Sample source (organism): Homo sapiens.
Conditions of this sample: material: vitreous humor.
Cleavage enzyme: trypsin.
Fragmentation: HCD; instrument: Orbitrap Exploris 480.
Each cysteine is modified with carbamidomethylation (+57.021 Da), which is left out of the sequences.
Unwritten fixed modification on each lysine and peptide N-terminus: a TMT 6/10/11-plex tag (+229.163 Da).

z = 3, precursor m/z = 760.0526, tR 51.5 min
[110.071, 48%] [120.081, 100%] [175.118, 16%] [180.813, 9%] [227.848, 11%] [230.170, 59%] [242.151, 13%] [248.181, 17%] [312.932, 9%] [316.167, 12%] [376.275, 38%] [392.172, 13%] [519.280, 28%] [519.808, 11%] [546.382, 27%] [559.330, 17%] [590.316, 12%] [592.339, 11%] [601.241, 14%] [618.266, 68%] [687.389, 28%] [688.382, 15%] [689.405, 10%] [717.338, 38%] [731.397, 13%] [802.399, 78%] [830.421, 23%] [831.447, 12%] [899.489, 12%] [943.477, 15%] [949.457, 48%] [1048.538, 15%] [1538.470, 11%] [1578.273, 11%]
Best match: no peptide assigned
Neutral mass: 2277.136 Da